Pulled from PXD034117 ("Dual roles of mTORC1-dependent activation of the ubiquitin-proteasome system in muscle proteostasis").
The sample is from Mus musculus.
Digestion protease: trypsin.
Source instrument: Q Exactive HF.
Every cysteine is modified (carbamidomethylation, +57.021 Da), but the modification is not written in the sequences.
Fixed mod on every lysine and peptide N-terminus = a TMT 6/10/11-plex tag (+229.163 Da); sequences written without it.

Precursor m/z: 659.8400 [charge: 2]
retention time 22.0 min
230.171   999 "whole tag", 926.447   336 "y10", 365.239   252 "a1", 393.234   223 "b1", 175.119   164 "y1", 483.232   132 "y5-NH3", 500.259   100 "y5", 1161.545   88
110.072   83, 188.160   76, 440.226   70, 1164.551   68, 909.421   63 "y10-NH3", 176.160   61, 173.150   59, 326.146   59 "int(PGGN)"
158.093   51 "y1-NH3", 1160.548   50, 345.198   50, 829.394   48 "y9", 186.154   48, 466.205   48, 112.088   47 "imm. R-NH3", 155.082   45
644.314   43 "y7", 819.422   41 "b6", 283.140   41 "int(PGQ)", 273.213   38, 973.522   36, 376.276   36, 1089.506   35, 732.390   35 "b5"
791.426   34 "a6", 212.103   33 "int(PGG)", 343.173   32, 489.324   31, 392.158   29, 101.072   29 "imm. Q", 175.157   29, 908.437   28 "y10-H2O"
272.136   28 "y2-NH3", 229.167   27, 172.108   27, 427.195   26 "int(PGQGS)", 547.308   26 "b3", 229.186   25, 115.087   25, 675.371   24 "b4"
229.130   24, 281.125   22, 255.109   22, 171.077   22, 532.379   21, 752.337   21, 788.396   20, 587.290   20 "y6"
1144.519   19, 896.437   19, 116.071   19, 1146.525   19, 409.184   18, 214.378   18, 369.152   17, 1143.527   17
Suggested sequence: YPGQGSPGGNR
P(correct): 99%
Other possibilities: -
Modifications: only the fixed ones | Calculated monoisotopic mass: 1317.6629 Da | Share of listed intensity explained: 67% | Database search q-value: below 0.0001